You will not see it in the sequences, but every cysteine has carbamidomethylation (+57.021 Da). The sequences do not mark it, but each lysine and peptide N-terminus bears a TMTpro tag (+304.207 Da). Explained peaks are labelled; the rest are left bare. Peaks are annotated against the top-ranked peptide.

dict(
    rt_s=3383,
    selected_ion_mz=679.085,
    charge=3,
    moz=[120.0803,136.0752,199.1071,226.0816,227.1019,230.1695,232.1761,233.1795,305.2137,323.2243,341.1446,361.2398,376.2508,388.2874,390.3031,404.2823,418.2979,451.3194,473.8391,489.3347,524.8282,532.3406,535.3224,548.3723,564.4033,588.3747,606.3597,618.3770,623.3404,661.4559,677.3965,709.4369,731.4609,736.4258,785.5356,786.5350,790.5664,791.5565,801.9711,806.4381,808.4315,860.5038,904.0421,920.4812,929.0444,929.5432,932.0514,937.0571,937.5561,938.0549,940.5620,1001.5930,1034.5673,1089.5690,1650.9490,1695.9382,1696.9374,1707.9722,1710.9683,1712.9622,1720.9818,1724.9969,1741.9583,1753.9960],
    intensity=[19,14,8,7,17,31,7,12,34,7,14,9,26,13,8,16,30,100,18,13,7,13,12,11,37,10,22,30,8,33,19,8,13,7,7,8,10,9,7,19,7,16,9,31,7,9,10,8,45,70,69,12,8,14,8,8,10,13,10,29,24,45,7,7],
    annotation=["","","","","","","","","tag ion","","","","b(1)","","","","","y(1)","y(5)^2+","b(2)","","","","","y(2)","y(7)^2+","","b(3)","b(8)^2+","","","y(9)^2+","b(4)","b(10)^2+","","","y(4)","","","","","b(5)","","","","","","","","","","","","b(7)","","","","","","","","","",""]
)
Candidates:
1. ALELENDRLLLK - near certain, 99%
Mods: only the fixed ones | Elemental formula: C79[13C]14H161N19[15N]4O26 | Cleavages seen: 9 of 11 | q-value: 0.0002 | Order not shown by the fragments: N6-D7

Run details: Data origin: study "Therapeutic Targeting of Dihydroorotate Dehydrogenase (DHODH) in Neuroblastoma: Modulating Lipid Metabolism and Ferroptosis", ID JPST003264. Sampled organism(s): Homo sapiens. The study tests whether the multi-kinase inhibitor Regorafenib acts through DHODH inhibition in neuroblastoma. Proteomes of SK-N-BE(2)C cells treated with Regorafenib or DMSO were compared with DHODH shRNA knockdown and LacZ control cells, three biological replicates each. All samples were multiplexed in one TMTpro 18-plex set and fractionated. enzyme=trypsin. Precursors were fragmented using HCD; instrument: Orbitrap Fusion Lumos.